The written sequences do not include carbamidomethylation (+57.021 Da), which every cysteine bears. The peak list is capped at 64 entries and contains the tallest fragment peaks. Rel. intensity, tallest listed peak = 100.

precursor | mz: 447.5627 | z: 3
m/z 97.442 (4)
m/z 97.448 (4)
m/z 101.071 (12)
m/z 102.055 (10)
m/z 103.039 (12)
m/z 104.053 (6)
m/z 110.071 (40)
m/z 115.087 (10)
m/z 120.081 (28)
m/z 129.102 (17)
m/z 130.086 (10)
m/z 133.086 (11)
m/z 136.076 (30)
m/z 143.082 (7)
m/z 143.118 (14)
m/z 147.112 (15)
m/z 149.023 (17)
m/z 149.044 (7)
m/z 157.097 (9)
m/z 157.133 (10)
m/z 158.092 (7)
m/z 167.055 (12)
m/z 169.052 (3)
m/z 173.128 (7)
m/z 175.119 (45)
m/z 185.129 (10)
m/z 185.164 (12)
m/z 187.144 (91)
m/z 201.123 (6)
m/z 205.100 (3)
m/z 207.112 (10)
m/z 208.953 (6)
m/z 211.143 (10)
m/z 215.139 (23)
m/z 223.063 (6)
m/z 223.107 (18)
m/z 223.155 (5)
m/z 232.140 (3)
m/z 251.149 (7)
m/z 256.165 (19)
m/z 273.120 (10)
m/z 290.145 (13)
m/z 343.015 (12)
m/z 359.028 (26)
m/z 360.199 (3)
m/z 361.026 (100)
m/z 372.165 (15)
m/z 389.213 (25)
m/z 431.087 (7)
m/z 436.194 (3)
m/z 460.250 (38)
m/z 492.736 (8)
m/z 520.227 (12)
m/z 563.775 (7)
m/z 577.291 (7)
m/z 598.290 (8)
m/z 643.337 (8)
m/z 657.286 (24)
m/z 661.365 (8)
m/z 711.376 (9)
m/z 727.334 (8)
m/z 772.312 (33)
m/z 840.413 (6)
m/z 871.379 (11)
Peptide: TLAALVDHCQGR - very high, 99%
Mods: only the fixed ones | Calculated mass: 1339.6667 Da | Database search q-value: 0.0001
Fragment ions: immonium Q = 101.071, immonium H = 110.071, y1-NH3 = 158.092, y1 = 175.119, a2 = 187.144, b2 = 215.139, y2 = 232.140, LAA internal = 256.165, y3 = 360.199, y7²⁺ = 436.194, y8²⁺ = 492.736, y4 = 520.227, y10²⁺ = 563.775, y5 = 657.286, y6 = 772.312, y7 = 871.379

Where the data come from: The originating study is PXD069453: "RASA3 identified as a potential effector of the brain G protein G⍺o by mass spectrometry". In terms of species, the sample is from Mus musculus. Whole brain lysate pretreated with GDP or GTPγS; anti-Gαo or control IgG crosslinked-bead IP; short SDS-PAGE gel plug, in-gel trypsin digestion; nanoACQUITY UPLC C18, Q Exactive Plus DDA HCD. Conditions of this sample: material: whole brain lysate immunoprecipitate; treatment: control IgG IP; extract: gel plug in-gel tryptic digest. Proteins were proteolysed with trypsin. Setup: Q Exactive Plus, HCD.